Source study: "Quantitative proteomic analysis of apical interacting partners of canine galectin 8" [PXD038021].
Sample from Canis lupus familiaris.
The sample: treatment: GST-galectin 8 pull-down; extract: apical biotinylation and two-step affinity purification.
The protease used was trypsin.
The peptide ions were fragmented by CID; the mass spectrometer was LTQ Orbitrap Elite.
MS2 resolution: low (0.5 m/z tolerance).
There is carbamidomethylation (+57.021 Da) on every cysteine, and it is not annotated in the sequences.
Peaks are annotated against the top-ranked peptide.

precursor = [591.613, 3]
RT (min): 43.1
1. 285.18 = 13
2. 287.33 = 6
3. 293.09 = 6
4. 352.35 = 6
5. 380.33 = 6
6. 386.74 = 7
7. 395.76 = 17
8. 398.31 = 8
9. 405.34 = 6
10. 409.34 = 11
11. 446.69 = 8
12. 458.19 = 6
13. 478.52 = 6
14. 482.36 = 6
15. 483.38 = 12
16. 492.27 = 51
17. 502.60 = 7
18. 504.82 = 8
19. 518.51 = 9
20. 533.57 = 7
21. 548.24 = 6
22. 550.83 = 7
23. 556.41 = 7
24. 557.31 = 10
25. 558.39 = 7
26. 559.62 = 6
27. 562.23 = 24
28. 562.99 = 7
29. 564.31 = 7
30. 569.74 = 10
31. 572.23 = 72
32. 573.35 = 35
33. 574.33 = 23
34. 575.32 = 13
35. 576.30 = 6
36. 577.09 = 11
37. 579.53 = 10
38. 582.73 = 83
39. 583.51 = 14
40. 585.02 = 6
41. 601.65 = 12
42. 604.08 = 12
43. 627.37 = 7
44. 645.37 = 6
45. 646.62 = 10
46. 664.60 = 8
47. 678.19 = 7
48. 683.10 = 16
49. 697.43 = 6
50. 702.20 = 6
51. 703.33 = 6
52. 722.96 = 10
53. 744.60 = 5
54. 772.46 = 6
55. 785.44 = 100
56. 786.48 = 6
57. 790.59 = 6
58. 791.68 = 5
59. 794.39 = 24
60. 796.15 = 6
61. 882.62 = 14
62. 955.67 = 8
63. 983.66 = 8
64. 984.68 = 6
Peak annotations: 409.34 is y3 +FSR | 572.23 is y4 +Y | 395.76 is y5++ +W[+31.9898] | 557.31 is b5 | 882.62 is b8 +PEV | 983.66 is b9 +T | 492.27 is b9++ | 601.65 is b10++ +W[+31.9898] | 683.10 is b11++ +Y | 772.46 is y5-H2O | 483.38 is b9-H2O++ | 573.35 is y4 isotope
First choice: ADDVRPEVTW[+31.9898]YFSR (confidence 25%); else something else (confidence 75%)